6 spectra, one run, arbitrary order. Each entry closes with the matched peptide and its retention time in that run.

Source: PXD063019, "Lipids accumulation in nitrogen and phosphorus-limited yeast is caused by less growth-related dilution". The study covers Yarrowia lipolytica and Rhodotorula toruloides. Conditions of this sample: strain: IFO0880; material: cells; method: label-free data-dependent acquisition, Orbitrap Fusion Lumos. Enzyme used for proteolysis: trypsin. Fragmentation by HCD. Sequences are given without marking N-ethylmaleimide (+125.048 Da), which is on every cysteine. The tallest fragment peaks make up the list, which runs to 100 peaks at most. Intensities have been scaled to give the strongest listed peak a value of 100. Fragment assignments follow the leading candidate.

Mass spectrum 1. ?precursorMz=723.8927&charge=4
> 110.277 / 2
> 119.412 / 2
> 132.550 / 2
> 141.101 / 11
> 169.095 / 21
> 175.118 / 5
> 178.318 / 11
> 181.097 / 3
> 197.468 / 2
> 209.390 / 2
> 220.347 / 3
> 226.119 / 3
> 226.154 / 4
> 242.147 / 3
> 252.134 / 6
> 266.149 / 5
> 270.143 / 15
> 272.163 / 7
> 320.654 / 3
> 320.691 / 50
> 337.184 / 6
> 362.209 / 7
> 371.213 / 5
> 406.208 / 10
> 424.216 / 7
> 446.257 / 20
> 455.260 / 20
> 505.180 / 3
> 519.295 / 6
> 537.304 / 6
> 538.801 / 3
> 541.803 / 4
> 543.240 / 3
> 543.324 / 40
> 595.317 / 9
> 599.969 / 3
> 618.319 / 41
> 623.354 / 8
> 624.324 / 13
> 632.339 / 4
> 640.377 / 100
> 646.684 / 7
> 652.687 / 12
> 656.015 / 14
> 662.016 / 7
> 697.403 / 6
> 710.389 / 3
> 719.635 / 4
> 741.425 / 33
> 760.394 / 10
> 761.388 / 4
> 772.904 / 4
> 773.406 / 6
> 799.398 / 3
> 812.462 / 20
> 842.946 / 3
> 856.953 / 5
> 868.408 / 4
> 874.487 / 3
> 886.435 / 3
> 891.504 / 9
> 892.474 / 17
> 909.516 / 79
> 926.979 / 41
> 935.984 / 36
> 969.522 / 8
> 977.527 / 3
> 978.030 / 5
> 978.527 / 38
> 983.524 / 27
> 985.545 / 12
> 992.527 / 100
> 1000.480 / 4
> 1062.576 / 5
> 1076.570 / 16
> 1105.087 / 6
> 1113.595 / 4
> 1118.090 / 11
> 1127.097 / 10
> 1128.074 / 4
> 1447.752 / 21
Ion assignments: 141.10 = internal-PA-28, 169.10 = internal-PA, 175.12 = y1, 226.12 = internal-QP, 226.15 = internal-PK, 252.13 = internal-PAT-18, 266.15 = internal-PPA, 270.14 = internal-PAT, 272.16 = y5^2, 320.69 = y6^2, 362.21 = y7-18^2, 371.21 = y7^2, 424.22 = internal-PPAAS, 446.26 = y9-18^2, 455.26 = y9^2, 537.30 = internal-PPAASL, 541.80 = b10^2, 543.32 = y5, 595.32 = b17^3, 623.35 = y6-17, 624.32 = b18^3, 632.34 = b6, 640.38 = y6, 662.02 = b19^3, 719.64 = precursor-17^4, 741.43 = y7, 760.39 = b7, 772.90 = b14^2, 773.41 = b14^2 13C, 812.46 = y8, 856.95 = b16^2, 891.50 = y9-18, 892.47 = b17^2, 909.52 = y9, 926.98 = b18-18^2, 935.98 = b18^2, 983.52 = b19-18^2, 985.55 = b9, 992.53 = b19^2, 1076.57 = b21^2, 1118.09 = b22-18^2, 1127.10 = b22^2, 1447.75 = b13
Ranking:
1) SSTSLRQPKPPMHPPAASLPATPPASIR - 0.99
tR = 49.6 min

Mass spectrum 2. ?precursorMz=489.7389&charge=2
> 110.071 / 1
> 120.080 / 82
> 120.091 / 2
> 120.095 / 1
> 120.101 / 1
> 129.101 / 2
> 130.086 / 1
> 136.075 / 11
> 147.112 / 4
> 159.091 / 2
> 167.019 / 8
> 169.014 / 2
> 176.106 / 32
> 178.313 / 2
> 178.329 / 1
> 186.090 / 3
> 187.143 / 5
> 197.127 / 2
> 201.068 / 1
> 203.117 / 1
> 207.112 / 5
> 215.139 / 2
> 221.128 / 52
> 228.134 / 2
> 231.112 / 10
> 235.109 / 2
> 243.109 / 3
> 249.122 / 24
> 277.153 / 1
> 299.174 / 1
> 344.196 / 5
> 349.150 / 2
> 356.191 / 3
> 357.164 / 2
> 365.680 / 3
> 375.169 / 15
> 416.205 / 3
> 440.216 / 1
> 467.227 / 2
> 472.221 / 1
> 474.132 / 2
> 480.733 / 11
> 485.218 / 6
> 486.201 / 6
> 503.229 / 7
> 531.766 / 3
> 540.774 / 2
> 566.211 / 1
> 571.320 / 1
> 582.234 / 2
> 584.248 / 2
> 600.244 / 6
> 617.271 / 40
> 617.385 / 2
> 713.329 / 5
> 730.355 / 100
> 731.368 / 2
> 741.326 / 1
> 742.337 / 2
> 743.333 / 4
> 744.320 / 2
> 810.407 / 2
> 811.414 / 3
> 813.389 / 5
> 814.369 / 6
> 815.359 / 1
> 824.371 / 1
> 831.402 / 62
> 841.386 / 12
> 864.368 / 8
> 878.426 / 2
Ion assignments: 120.08 = immonium F, 129.10 = y1-18, 130.09 = y1-17, 147.11 = y1, 187.14 = internal-TL-28, 197.13 = internal-TL-18, 215.14 = internal-TL, 221.13 = a2, 228.13 = internal-LN, 231.11 = b2-18, 243.11 = internal-NQ, 249.12 = b2, 344.20 = b3-18, 356.19 = internal-LNQ, 357.16 = y5-17^2, 365.68 = y5^2, 375.17 = y2, 416.21 = y6^2, 480.73 = precursor-18^2, 485.22 = y3-18, 486.20 = y3-17, 503.23 = y3, 584.25 = internal-LNQC, 600.24 = y4-17, 617.27 = y4, 713.33 = y5-17, 730.36 = y5, 813.39 = y6-18, 831.40 = y6
Ranking:
1) FTLNQCK - 0.99
tR = 45.5 min

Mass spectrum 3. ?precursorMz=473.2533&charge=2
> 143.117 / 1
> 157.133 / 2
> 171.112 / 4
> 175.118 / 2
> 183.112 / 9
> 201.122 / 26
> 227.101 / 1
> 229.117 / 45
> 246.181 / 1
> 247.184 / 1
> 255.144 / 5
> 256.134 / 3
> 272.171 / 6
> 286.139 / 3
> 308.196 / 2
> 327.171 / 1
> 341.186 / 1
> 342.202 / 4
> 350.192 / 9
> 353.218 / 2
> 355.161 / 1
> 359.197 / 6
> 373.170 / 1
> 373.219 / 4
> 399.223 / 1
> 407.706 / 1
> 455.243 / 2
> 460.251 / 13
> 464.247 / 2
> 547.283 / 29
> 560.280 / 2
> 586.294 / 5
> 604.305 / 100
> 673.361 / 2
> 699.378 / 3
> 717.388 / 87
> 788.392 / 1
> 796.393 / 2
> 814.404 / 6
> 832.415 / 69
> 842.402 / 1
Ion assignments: 143.12 = internal-LG-28, 171.11 = internal-LG, 175.12 = y1, 201.12 = a2, 229.12 = b2, 255.14 = y2-17, 272.17 = y2, 286.14 = internal-DLG, 342.20 = b3, 350.19 = y7-18^2, 359.20 = y7^2, 373.17 = internal-DLGS, 373.22 = y3, 399.22 = b4, 407.71 = y8-18^2, 460.25 = y4, 464.25 = precursor-18^2, 547.28 = y5, 586.29 = y6-18, 604.31 = y6, 699.38 = y7-18, 717.39 = y7, 814.40 = y8-18, 832.42 = y8
Ranking:
1) IDLGSSTPR - 0.99
tR = 33.7 min

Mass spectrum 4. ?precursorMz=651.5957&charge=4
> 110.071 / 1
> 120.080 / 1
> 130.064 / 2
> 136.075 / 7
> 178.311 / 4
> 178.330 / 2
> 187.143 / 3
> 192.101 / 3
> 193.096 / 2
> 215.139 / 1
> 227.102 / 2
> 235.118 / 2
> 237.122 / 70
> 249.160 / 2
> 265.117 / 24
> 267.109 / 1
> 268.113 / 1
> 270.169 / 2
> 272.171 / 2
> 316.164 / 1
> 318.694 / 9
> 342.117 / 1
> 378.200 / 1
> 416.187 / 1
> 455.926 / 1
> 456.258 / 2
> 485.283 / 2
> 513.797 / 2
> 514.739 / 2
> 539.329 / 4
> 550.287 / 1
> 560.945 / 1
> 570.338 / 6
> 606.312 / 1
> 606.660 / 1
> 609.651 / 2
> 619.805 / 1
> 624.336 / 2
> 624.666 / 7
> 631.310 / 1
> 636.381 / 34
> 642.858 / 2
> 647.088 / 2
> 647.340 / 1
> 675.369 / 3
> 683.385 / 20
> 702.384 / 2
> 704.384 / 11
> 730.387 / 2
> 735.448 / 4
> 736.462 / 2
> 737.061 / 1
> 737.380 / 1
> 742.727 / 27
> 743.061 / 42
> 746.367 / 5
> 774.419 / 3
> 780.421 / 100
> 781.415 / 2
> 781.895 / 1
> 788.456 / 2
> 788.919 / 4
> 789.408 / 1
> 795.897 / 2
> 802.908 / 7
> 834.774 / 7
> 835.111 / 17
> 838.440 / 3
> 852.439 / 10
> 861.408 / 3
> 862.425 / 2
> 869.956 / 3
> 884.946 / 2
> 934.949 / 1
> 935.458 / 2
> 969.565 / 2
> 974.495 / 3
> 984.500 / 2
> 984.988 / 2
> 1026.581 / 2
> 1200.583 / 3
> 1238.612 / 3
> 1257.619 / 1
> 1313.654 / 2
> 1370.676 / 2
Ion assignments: 110.07 = immonium H, 136.08 = immonium Y, 227.10 = internal-EP, 235.12 = internal-PH, 237.12 = a2, 265.12 = b2, 270.17 = y5^2, 272.17 = y2, 318.69 = y6^2, 378.20 = b3, 455.93 = y13^3, 456.26 = y13^3 13C, 485.28 = y9^2, 513.80 = y10^2, 514.74 = b8^2, 539.33 = y5, 570.34 = y11^2, 619.81 = b10^2, 636.38 = y6, 647.09 = precursor-18^4, 647.34 = precursor-17^4, 675.37 = y18^3, 683.39 = y13^2, 704.38 = y19^3, 735.45 = y7, 742.73 = y20^3, 743.06 = y20^3 13C, 780.42 = y21^3, 788.46 = y15^2, 834.77 = y22^3, 835.11 = y22^3 13C, 934.95 = b16^2, 935.46 = b16^2 13C, 969.57 = y9, 984.50 = b17^2, 1026.58 = y10, 1238.61 = b10
Ranking:
1) TYLDSYREPLPELGPHVPPGIPR - 0.99
tR = 70.2 min

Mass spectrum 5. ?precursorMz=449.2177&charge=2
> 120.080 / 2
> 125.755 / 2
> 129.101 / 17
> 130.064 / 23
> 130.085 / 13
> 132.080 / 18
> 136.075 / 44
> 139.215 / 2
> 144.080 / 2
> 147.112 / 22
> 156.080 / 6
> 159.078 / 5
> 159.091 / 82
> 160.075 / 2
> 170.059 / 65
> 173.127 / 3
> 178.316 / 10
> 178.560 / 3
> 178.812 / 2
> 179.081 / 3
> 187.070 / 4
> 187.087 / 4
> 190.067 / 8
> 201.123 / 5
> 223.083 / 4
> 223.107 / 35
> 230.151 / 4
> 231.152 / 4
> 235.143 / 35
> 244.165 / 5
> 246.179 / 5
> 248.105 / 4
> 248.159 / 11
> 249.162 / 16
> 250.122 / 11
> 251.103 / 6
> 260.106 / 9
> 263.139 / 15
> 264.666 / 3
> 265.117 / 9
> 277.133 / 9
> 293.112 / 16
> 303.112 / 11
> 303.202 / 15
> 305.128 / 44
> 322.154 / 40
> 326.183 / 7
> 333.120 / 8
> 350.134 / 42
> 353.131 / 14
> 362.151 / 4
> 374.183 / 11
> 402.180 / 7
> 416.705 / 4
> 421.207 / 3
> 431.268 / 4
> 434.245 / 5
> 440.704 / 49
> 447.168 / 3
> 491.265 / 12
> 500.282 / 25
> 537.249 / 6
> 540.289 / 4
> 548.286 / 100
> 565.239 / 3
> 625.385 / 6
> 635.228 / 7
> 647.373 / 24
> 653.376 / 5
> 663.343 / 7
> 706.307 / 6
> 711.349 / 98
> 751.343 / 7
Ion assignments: 129.10 = y1-18, 130.09 = y1-17, 136.08 = immonium Y, 147.11 = y1, 159.09 = immonium W, 246.18 = y2, 303.11 = internal-GGMG, 303.20 = y3, 322.15 = a2, 434.25 = y4, 440.70 = precursor-17^2, 491.27 = y5, 548.29 = y6, 711.35 = y7
Ranking:
1) WYGGMGVK - 0.99
tR = 41.3 min

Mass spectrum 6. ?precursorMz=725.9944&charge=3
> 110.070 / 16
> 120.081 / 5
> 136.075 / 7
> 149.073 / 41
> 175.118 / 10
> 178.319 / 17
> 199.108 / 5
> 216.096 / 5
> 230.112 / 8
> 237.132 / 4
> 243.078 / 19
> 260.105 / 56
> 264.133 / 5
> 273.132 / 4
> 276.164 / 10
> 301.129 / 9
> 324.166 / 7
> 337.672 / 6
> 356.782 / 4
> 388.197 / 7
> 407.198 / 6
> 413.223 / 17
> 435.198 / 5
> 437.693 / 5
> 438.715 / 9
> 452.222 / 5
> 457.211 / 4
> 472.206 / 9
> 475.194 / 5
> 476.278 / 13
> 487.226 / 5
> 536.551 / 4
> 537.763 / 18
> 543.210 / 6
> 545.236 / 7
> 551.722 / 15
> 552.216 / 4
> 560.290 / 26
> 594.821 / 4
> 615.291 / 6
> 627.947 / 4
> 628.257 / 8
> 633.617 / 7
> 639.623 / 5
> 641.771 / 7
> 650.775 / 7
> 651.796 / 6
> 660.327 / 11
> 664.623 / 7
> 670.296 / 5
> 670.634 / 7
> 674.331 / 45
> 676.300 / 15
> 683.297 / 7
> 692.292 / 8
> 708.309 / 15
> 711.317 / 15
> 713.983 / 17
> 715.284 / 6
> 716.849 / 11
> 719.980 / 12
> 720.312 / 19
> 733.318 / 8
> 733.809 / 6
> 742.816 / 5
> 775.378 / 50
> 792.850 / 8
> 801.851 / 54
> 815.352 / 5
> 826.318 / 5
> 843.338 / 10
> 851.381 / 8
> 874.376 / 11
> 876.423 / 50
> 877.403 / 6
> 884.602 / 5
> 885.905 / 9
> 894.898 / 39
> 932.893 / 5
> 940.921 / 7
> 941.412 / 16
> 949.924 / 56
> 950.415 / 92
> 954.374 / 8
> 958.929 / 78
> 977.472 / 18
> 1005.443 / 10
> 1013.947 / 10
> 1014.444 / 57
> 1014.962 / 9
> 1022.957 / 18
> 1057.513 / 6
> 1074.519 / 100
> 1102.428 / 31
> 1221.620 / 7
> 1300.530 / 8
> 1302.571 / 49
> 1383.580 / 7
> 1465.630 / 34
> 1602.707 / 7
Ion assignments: 110.07 = immonium H, 120.08 = immonium F, 136.08 = immonium Y, 175.12 = y1, 199.11 = internal-PT, 216.10 = internal-QS, 237.13 = internal-VH, 243.08 = b2-17, 260.11 = b2, 273.13 = internal-HY-28, 276.16 = y2, 301.13 = internal-HY, 324.17 = internal-SVH, 337.67 = y5^2, 388.20 = y6^2, 413.22 = y3, 437.69 = b7^2, 438.72 = y7^2, 452.22 = internal-QSVH, 475.19 = b4, 487.23 = internal-SVHY, 537.76 = y9^2, 543.21 = b8-17^2, 551.72 = b8^2, 560.29 = y4, 639.62 = y15^3, 641.77 = b10-18^2, 650.78 = b10^2, 651.80 = y10^2, 674.33 = y5, 692.29 = b11-18^2, 711.32 = b6, 719.98 = precursor-18^3, 720.31 = precursor-17^3, 733.32 = y11^2, 742.82 = b12-18^2, 775.38 = y6, 792.85 = y12-18^2, 801.85 = y12^2, 851.38 = y13^2, 874.38 = b7, 876.42 = y7, 885.91 = y14-18^2, 894.90 = y14^2, 949.92 = y15-18^2, 950.42 = y15-17^2, 958.93 = y15^2, 977.47 = y8, 1013.95 = y16-18^2, 1014.44 = y16-17^2, 1022.96 = y16^2, 1057.51 = y9-17, 1074.52 = y9, 1102.43 = b8, 1300.53 = b10, 1302.57 = y10, 1383.58 = b11-18, 1465.63 = y11, 1602.71 = y12
Ranking:
1) MQQSVHYCPTTTNFHTR - 0.99
tR = 41.9 min